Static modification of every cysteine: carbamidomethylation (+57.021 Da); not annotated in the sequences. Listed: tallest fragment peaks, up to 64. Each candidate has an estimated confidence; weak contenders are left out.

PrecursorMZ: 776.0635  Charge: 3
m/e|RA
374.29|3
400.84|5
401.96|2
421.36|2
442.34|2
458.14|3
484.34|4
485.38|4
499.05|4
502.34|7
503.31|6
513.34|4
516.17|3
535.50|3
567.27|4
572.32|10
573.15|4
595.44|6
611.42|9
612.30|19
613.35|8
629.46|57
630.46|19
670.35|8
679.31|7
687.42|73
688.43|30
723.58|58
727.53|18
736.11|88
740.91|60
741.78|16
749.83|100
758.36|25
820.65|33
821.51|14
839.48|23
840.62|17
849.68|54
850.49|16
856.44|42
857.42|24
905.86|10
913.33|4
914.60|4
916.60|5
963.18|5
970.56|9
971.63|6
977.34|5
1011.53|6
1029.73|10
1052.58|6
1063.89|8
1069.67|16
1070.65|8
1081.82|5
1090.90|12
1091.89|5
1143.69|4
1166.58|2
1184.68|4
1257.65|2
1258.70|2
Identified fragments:
m/z 374.29: y3+ +QVK
m/z 502.34: y4+ +Q
m/z 630.46: y5+ +Q
m/z 687.42: y6+ +G
m/z 400.84: y7++ +I
m/z 914.60: y8+ +N
m/z 1029.73: y9+ +N(deam)
m/z 1143.69: y10+ +N
m/z 572.32: y10++
m/z 1257.65: y11+ +N
m/z 736.11: y13++ +NV
m/z 849.68: y15++ +NI
m/z 905.86: y16++ +I
m/z 963.18: y17++ +N
m/z 1063.89: y19++ +NS
m/z 856.44: b8+
m/z 970.56: b9+ +N
m/z 1069.67: b10+ +V
m/z 535.50: b10++
m/z 820.65: b15++
m/z 1090.90: b20++
m/z 484.34: y4-H2O+
m/z 485.38: y4-NH3+
m/z 611.42: b6-H2O+
m/z 839.48: b8-NH3+
m/z 1052.58: b10-NH3+
m/z 612.30: b6-NH3+ or y5-H2O+
m/z 629.46: b6+ or y11++
m/z 688.43: y6+ M+1
m/z 857.42: b8+ M+1
m/z 971.63: b9+ M+1
m/z 1070.65: b10+ M+1
First choice: SLNSNININVNNN(deam)NIGQQQVK (more likely than not); SLNSNININVNN(deam)NNIGQQQVK (less likely); SLNSNININVNNNN(deam)IGQQQVK (less likely)

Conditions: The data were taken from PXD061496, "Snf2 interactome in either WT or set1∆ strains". The sample comes from Saccharomyces cerevisiae. Experimental condition: material: Snf2-GFP affinity purification; extract: GFP nanobody pull-down, in-gel trypsin digest. Proteolysis was carried out with trypsin. The instrument in this experiment was Orbitrap Fusion. Fragment tolerance: 0.5 m/z.